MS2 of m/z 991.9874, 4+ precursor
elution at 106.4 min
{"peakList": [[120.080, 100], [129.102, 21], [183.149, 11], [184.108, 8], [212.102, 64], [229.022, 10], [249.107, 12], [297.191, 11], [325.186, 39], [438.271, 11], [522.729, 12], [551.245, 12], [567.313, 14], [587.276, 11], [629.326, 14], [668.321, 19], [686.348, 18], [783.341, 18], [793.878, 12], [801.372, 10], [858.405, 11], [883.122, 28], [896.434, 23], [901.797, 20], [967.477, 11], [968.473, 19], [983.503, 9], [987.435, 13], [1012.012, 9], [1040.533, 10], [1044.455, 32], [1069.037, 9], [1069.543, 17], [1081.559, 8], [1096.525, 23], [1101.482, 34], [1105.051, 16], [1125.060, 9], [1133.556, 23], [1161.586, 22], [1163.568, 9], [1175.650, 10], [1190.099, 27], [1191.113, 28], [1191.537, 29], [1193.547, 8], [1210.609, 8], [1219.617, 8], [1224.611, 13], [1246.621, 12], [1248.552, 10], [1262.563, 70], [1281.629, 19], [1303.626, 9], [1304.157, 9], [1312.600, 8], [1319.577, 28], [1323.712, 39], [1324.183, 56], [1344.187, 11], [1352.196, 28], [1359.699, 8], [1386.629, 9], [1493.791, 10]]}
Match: KDATNVGDEGGFAPNILENSEALELVK(cam)EAIDKAGYTE (confidence 0.45) / KDATNVGDEGGFAPNILENSE(cam)ALELVKEAIDKAGYTE (confidence 0.05) / KDATNVGDEGGFAPNILENSEALE(cam)LVKEAIDKAGYTE (confidence 0.05)
Positional isomers that this scan does not fully resolve.
Fragment assignments (best match): y2 at 249.107; y6 at 668.321; y7 at 783.341; y8 at 896.434; y9 at 967.477; y10 at 1096.525; y11 at 1281.629; y13 at 1493.791; y18++ at 1012.012; y19++ at 1069.037; y20++ at 1133.556; y21++ at 1190.099; y22++ at 1246.621; y24++ at 1352.196; y24+++ at 901.797; b6 at 629.326; b7 at 686.348; b8 at 801.372; b10 at 987.435; b11 at 1044.455; b11++ at 522.729; b12 at 1191.537; b13 at 1262.563; b16++ at 793.878; y20-NH3++ at 1125.060; int(PN-CO) at 184.108; int(PN) at 212.102; int(PNI) at 325.186; int(PNIL) at 438.271; int(PNILE) at 567.313; imm F at 120.080; y19++ isotope at 1069.543

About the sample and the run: The sample was sourced from Homo sapiens. The sample: material: frontal cortex; clinical group: Alzheimer's disease. The digestion used Lys-N. Setup: Orbitrap Eclipse, HCD.